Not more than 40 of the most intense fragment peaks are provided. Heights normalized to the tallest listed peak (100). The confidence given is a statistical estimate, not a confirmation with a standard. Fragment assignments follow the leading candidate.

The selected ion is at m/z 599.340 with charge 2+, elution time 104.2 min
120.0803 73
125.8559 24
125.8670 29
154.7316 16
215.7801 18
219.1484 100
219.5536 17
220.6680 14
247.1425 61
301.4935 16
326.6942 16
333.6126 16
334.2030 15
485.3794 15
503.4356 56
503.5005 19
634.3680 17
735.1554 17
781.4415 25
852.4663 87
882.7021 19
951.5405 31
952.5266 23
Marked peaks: 634.3680 -> y5; 781.4415 -> y6 +F; 852.4663 -> y7 +A; 951.5405 -> y8 +V; 247.1425 -> b2 +VF; 219.1484 -> a2; 120.0803 -> Imm-F
Peptide matches:
1. VFVAFQAFLR (high)
Modified residues: none | Intensity explained: 54% | Bonds covered: 4 of 9 | Protein's organism: Homo sapiens | Stretches of unproven order: V1-F2, Q6-R10

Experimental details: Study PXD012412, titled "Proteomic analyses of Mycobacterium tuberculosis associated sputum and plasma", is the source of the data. Species listed for the study: Mycobacterium tuberculosis and Homo sapiens. Sample details: extract: FASP tryptic digest. Enzyme used for proteolysis: trypsin. Instrument = Q Exactive; fragmentation = HCD.